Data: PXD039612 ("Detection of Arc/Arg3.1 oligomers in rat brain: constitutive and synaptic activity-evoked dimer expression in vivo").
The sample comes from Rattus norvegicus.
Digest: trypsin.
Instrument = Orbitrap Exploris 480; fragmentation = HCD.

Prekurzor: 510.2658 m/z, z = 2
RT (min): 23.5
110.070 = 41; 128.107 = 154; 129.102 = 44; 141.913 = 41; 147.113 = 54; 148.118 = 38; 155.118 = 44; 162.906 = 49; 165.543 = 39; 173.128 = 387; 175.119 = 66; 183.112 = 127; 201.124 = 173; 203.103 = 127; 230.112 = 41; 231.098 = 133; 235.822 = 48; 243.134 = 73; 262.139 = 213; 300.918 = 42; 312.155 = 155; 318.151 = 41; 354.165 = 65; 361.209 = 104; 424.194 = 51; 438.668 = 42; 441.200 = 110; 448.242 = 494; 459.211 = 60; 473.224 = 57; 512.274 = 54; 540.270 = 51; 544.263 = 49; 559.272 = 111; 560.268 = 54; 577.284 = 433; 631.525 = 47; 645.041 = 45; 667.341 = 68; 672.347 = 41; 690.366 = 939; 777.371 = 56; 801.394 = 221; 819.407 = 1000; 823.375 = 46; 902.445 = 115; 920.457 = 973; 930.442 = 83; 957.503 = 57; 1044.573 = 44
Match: VTELESVDK - very strong
Modifications: none | Formula: C43H74N10O18 | Calculated mass: 1018.5183 Da | Share of listed intensity explained: 79% | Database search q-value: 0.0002 | Protein's organism: Rattus norvegicus | Precursor neutral mass: 1018.517 Da | Order taken from the database: none
Assigned peaks: 129.102: y1-18, 147.113: y1, 173.128: a2, 183.112: b2-18, 201.124: b2, 203.103: int. TE-28, 231.098: int. TE, 243.134: int. EL, 262.139: y2, 312.155: b3-18, 361.209: y3, 448.242: y4, 459.211: int. ELES, 473.224: int. TELE, 559.272: y5-18, 577.284: y5, 690.366: y6, 801.394: y7-18, 819.407: y7, 902.445: y8-18, 920.457: y8